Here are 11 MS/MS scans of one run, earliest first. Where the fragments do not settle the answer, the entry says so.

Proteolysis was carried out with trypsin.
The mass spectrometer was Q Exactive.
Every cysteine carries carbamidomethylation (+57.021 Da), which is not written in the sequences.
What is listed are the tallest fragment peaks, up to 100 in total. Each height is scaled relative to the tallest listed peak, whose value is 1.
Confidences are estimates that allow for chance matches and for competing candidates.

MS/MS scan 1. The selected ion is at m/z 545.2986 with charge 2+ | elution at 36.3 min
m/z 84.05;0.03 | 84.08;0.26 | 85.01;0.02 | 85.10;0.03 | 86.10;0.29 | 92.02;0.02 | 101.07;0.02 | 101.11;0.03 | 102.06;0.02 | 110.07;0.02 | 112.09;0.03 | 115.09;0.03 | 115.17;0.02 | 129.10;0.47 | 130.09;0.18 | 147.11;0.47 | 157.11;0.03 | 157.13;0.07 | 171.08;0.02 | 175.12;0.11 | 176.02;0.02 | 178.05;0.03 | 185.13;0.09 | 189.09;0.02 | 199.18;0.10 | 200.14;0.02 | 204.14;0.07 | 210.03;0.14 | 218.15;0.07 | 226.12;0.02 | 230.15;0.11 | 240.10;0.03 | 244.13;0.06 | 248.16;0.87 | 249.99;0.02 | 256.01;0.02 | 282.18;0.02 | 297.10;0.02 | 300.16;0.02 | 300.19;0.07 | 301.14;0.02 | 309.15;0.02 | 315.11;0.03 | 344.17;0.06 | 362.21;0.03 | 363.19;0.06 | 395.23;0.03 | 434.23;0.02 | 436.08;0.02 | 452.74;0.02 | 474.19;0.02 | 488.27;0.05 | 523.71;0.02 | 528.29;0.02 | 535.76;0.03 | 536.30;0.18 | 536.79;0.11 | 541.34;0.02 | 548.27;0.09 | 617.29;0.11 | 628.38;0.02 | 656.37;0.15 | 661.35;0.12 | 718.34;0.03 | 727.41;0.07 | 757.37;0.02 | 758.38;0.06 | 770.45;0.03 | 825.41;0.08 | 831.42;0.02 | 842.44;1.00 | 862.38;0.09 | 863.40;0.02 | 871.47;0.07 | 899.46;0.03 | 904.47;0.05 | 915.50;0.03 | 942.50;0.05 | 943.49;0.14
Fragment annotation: 147.11 y1 +K, 204.14 y2 +G, 362.21 y4 +SA, 548.27 y6 +GE, 661.35 y7 +L, 395.23 y8++ +K, 904.47 y9 +D, 452.74 y9++, 488.27 y10++ +A, 185.13 b2 +LA, 300.16 b3 +D, 541.34 b5 +KL, 727.41 b7 +GE, 942.50 b10 +SAG, 129.10 y1-H2O, 130.09 y1-NH3, 434.23 b9-H2O++, 157.13 a2, 536.30 prec-NH3++, 84.05 imm E-H2O, 84.08 imm K-NH3, 86.10 imm L/I, 101.11 imm K, 102.06 imm E
Peptide call: LADKLGESAGK via the M+1 peak 90%
PTMs: none

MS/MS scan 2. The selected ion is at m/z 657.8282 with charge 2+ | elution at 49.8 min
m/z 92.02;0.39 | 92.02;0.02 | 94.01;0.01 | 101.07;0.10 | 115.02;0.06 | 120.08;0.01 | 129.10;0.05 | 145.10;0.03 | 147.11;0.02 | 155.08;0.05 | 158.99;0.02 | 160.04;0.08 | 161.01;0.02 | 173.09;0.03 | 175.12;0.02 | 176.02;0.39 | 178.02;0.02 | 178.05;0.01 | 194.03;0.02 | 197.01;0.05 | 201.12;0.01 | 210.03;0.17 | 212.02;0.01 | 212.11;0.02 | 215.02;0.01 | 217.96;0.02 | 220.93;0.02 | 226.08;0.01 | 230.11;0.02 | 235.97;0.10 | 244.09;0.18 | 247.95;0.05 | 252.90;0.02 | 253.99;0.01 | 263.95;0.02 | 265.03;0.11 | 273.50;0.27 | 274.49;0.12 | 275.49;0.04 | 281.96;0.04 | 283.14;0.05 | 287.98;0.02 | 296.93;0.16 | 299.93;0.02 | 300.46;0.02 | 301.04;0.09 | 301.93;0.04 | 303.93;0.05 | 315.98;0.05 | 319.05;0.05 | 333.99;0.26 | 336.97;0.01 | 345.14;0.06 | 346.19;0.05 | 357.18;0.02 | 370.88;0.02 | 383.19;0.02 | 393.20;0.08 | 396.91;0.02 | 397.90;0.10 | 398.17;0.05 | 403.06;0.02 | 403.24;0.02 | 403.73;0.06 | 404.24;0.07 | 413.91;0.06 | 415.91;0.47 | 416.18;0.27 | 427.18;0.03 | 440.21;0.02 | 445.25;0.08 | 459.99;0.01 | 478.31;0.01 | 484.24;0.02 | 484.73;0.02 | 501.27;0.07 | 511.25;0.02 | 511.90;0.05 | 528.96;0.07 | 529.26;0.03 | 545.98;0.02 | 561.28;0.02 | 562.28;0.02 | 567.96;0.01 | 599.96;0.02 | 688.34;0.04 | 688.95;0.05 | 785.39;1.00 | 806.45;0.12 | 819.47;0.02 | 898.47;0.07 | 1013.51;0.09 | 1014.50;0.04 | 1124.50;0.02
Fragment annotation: 175.12 y1 +R, 346.19 y4 +GGG, 445.25 y5 +V, 688.34 y7 +QD, 785.39 y8 +P, 393.20 y8++, 1013.51 y10 +DI, 173.09 b2 +AT, 416.18 b4 +QD, 529.26 b5 +I, 562.28 y11-H2O++, 155.08 b2-H2O, 283.14 b3-H2O, 398.17 b4-H2O, 511.25 b5-H2O, 145.10 a2, 501.27 a5, 345.14 int. TQD, 357.18 int. QDI, 440.21 int. PQDV, 101.07 imm Q
Peptide call: ATQDIPQDVGGGR via the M+1 peak 99%
PTMs: none

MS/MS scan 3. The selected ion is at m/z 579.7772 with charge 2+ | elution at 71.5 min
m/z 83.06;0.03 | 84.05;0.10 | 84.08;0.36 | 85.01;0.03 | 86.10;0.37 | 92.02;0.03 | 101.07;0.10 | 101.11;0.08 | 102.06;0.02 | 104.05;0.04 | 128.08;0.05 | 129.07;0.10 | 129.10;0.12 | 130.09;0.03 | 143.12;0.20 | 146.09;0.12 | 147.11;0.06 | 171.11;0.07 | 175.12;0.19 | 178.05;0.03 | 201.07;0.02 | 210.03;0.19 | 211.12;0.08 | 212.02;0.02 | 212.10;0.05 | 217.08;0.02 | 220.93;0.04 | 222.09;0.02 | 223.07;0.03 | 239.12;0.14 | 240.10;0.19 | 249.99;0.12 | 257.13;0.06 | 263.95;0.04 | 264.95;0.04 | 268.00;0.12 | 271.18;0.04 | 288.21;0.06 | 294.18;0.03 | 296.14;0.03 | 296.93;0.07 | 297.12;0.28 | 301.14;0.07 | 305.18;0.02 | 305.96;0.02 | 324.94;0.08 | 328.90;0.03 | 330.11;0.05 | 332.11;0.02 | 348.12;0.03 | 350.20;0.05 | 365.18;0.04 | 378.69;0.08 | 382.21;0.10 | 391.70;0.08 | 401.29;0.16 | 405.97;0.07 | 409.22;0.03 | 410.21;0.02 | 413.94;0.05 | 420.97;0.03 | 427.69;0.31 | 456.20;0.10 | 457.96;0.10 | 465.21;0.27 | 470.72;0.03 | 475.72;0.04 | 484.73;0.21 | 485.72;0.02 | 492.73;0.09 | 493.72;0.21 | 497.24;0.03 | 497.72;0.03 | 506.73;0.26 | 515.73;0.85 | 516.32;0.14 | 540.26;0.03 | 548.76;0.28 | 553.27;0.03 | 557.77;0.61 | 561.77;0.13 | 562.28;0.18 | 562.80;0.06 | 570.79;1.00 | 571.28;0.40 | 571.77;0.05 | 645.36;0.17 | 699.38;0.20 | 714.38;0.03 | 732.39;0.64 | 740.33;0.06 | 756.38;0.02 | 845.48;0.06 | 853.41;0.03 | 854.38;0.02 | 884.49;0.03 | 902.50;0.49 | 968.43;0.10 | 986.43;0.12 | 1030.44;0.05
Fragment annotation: no assignments
Peptide call: no confident match

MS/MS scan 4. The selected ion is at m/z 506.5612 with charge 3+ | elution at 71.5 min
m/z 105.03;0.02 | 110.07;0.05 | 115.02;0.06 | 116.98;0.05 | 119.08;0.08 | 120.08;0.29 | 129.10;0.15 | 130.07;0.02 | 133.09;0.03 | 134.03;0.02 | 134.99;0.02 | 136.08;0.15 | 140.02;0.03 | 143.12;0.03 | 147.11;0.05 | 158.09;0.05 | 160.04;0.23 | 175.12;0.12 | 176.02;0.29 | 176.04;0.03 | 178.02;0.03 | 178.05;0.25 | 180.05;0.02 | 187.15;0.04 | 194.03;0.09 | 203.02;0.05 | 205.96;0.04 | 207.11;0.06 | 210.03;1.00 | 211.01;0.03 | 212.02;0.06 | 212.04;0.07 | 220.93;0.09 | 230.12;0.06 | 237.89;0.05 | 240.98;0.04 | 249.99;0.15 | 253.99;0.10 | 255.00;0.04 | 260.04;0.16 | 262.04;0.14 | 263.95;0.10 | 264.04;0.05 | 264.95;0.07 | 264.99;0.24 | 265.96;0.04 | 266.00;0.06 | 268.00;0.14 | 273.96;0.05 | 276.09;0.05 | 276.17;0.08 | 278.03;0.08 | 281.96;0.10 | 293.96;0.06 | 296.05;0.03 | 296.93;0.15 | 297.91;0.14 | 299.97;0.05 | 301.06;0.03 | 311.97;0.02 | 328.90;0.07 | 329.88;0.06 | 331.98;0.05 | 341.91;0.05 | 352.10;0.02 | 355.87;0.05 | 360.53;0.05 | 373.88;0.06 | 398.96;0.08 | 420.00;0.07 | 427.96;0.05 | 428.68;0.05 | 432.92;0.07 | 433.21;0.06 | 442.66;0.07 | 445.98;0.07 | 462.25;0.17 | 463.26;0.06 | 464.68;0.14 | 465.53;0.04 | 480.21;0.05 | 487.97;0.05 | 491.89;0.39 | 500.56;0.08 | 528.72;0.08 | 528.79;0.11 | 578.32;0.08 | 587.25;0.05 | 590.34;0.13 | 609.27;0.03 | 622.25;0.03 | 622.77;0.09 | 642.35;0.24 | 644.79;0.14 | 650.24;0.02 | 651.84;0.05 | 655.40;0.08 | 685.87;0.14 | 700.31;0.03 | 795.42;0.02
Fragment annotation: 175.12 y1 +R, 276.17 y2 +T, 462.25 y3 +W, 590.34 y4 +K, 609.27 y9++, 644.79 y10++ +A, 230.12 b2 +TQ, 650.24 b6, 528.72 b9++ +YDK, 158.09 y1-NH3, 700.31 y11-NH3++, 622.25 a6, 500.56 prec-H2O+++, 136.08 imm Y
Peptide call: TQAPDVYDKWTR + a calcium ion in place of two protons (+37.947 Da) (site open) 40%

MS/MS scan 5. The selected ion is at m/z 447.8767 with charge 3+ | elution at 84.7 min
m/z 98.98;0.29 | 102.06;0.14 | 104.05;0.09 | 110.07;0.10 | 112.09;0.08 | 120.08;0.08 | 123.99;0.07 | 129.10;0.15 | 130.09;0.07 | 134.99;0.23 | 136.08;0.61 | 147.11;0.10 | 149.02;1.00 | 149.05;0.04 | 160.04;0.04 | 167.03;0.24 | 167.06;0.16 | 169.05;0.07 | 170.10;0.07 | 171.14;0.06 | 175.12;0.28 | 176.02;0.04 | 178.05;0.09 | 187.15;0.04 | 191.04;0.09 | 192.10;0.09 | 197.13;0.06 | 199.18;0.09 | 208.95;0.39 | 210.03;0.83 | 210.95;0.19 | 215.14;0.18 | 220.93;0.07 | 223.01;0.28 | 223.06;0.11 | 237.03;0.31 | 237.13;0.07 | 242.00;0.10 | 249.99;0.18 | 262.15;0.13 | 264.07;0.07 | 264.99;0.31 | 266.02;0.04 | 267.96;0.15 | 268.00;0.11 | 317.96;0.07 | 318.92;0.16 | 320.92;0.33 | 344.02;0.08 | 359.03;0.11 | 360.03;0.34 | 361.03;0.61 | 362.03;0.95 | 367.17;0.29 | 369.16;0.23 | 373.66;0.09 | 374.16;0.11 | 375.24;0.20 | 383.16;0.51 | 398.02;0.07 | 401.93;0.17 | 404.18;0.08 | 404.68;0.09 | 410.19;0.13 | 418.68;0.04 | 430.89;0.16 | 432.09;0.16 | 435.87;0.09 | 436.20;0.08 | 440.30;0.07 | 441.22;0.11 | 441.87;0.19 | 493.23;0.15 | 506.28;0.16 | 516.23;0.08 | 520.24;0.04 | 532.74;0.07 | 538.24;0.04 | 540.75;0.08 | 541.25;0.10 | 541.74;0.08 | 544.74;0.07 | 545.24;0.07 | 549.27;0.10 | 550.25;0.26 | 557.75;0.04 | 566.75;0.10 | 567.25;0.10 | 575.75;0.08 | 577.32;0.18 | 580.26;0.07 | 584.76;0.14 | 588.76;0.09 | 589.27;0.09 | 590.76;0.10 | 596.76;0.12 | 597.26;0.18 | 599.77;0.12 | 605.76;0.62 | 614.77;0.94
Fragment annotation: 175.12 y1 +R, 262.15 y2 +S, 375.24 y3 +L, 506.28 y4 +M, 577.32 y5 +A, 493.23 y9++, 550.25 y10++ +N, 367.17 y10+++, 614.77 y11++ +E, 410.19 y11+++, 541.25 y10-H2O++, 541.74 y10-NH3++, 605.76 y11-H2O++, 215.14 a2, 441.87 prec-H2O+++, 102.06 imm E, 104.05 imm M, 112.09 imm R-NH3
Peptide call: IENALGEAMLSR with a calcium ion in place of two protons (+37.947 Da); the site is not settled 90%

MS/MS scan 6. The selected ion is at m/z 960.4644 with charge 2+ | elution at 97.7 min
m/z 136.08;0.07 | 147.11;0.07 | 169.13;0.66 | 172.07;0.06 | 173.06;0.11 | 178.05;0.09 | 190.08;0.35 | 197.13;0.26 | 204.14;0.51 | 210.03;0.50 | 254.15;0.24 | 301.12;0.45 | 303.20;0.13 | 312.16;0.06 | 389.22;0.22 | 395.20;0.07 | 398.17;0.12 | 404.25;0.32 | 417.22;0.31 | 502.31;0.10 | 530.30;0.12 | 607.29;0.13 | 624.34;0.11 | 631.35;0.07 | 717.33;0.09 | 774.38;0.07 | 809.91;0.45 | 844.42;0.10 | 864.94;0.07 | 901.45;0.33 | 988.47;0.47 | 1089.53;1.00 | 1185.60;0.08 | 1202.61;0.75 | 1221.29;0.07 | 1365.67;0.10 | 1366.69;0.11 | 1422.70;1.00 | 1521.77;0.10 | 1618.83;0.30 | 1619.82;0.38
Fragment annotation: 147.11 y1 +K, 204.14 y2 +G, 303.20 y3 +V, 404.25 y4 +T, 624.34 y6 +GY, 844.42 y8 +GY, 901.45 y9 +G, 988.47 y10 +S, 1089.53 y11 +T, 1202.61 y12 +L, 1365.67 y13 +Y, 1422.70 y14 +G, 1521.77 y15 +V, 1618.83 y16 +P, 809.91 y16++, 173.06 b2 +DG, 301.12 b3 +Q, 398.17 b4 +P, 717.33 b7 +VGY, 1185.60 y12-NH3, 864.94 y17-H2O++, 169.13 int. PV-CO, 197.13 int. PV, 254.15 int. PVG, 417.22 int. PVGY, 530.30 int. PVGYL, 631.35 int. PVGYLT, 136.08 imm Y, 1619.82 y16 13C
Peptide call: DGQPVGYLTSGGYGYTVGK via the M+1 peak 99%
PTMs: none

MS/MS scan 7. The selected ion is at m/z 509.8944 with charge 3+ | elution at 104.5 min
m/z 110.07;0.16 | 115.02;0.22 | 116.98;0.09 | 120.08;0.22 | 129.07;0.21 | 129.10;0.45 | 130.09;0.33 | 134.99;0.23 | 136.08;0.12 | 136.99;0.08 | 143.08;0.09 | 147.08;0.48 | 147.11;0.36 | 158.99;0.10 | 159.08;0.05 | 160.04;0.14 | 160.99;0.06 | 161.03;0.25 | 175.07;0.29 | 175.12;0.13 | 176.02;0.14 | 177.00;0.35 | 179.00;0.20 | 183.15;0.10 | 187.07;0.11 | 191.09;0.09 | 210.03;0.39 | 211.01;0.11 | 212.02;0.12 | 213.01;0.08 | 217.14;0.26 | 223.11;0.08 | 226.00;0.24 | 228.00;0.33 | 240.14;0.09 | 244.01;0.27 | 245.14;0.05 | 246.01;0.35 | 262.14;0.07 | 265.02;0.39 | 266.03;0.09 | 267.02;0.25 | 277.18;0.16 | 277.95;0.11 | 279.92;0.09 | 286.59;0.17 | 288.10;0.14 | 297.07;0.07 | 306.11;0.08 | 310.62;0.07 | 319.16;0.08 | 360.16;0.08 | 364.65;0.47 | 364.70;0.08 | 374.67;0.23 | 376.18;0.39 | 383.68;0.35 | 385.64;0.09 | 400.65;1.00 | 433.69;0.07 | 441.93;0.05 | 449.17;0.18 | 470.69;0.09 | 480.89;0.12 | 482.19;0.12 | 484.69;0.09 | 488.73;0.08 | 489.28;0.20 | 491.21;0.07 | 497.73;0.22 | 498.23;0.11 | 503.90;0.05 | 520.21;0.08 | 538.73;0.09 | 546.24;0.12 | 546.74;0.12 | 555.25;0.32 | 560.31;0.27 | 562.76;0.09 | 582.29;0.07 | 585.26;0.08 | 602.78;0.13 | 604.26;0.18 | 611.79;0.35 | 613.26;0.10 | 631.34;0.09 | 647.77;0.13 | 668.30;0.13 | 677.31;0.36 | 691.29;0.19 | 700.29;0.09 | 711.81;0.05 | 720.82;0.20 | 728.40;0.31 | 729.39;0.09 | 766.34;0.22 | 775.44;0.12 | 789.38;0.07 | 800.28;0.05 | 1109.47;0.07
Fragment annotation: 147.11 y1 +K, 262.14 y2 +D, 319.16 y3 +G, 376.18 y4 +G, 245.14 y5++ +L, 560.31 y6 +A, 631.34 y7 +A, 728.40 y8 +P, 364.70 y8++, 497.73 y10++ +LD[Cation:Ca], 1109.47 y11 +D, 555.25 y11++, 611.79 y12++ +I, 677.31 y13++ +M, 720.82 y14++ +S, 480.89 y14+++, 175.07 b2 +SS, 306.11 b3 +M, 800.28 b7, 129.10 y1-H2O, 130.09 y1-NH3, 488.73 y10-H2O++, 546.24 y11-H2O++, 546.74 y11-NH3++, 602.78 y12-H2O++, 668.30 y13-H2O++, 711.81 y14-H2O++, 288.10 b3-H2O, 147.08 a2, 503.90 prec-H2O+++, 240.14 int. PAA, 360.16 int. MID
Peptide call: SSMIDLDPAALGGDK plus a calcium ion in place of two protons (+37.947 Da), site not determined 90%

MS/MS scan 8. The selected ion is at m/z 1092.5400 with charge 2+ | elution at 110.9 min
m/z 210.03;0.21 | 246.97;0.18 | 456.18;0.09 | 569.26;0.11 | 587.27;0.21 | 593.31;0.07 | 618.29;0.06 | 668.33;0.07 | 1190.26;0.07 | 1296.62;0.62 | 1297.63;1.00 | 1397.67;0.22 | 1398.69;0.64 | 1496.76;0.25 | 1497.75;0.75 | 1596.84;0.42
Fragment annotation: 593.31 y5, 1296.62 y11, 1397.67 y12 +T, 1496.76 y13 +V, 587.27 b6, 456.18 b5-H2O, 569.26 b6-H2O, 668.33 b7-H2O, 1297.63 y11 13C, 1398.69 y12 13C, 1497.75 y13 13C
Peptide call: ETADGLVVTPYTVQDSSMLR via the M+2 peak 90%
PTMs: none

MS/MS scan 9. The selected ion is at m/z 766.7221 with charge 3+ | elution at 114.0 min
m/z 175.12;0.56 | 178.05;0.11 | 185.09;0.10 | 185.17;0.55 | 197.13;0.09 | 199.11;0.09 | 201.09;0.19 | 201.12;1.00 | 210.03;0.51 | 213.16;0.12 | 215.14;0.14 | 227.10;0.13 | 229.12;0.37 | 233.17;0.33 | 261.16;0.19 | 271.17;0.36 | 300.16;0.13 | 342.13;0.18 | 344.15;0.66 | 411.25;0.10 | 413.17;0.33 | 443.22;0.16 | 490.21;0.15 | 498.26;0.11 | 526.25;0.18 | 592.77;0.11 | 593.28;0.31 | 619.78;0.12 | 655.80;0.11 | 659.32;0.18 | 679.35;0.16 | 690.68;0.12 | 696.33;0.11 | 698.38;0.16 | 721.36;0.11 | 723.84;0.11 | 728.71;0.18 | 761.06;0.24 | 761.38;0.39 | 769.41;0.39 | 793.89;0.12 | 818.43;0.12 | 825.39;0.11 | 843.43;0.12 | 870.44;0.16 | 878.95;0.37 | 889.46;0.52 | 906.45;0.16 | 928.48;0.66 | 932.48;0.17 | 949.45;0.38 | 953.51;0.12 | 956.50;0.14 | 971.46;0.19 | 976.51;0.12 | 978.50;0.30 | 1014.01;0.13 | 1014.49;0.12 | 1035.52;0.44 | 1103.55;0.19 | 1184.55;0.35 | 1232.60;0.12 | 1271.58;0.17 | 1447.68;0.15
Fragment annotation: no assignments
Peptide call: unknown

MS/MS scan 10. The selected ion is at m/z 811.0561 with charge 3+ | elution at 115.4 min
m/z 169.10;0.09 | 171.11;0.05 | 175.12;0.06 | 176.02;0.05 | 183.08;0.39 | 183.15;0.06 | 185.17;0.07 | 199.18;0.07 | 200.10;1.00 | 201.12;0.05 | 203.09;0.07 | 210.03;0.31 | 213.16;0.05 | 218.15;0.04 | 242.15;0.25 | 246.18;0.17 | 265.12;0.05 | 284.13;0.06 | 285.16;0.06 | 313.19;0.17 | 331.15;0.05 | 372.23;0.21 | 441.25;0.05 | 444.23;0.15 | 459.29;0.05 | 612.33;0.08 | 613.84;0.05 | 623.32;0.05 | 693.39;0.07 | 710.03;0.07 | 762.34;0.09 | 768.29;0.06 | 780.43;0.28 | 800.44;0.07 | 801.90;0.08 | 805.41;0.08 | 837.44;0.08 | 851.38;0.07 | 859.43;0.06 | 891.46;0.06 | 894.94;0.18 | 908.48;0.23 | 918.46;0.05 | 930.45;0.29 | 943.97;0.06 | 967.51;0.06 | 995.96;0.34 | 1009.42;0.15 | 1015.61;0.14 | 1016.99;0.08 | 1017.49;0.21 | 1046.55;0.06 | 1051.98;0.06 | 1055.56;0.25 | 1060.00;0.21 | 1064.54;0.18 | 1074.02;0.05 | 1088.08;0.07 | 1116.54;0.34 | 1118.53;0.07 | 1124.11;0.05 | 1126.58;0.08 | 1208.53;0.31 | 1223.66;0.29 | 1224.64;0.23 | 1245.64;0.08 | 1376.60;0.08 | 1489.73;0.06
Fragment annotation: 246.18 y2 +VK, 459.29 y4 +NV, 693.39 y6 +SF, 780.43 y7 +S, 908.48 y8 +Q, 1055.56 y9 +F, 1126.58 y10 +A, 1223.66 y11 +P, 612.33 y11++, 801.90 y14++ +IE[Cation:Na]D, 894.94 y16++ +AD, 930.45 y17++ +A, 995.96 y18++ +M, 1060.00 y19++ +Q, 1116.54 y20++ +L, 200.10 b2 +AQ, 313.19 b3 +L, 441.25 b4 +Q, 1208.53 b11, 1376.60 b13 +PA, 891.46 y8-NH3, 183.08 b2-NH3, 169.10 int. PA, 203.09 int. MA, 242.15 int. QL, 284.13 int. DPA, 331.15 int. QMA, 444.23 int. LQMA
Peptide call: AQLQMAADIEDPAFQSSFNVVK with a sodium ion in place of a proton (+21.982 Da) (unlocalised) 90%

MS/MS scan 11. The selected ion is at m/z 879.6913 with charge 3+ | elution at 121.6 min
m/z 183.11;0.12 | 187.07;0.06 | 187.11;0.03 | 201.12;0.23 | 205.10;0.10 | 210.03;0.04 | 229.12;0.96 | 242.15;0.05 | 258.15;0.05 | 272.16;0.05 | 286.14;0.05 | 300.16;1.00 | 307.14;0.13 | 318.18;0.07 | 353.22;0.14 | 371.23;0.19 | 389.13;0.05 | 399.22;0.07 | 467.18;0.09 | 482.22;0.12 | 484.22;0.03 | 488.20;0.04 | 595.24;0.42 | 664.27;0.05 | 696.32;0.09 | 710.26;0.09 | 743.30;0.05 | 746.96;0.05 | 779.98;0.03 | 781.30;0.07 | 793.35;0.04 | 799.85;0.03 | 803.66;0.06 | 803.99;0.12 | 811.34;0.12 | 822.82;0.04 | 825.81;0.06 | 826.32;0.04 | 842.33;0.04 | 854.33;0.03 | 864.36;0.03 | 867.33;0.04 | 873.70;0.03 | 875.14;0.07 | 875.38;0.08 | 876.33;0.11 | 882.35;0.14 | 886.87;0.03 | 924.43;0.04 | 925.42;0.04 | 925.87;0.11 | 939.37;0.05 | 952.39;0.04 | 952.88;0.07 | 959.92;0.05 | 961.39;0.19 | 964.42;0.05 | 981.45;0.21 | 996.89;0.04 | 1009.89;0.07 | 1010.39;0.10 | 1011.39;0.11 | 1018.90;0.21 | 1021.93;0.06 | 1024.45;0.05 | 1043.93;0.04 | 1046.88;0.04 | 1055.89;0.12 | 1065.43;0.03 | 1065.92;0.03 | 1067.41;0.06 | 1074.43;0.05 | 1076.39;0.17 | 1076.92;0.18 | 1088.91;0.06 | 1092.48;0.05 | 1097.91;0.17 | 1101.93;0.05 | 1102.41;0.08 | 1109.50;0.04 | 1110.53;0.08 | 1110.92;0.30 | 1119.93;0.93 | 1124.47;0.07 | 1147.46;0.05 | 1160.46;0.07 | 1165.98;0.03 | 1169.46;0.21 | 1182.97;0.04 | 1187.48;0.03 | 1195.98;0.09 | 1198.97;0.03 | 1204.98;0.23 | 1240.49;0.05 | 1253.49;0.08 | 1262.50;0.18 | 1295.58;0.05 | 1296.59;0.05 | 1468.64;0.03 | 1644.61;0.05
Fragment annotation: no assignments
Peptide call: no peptide assigned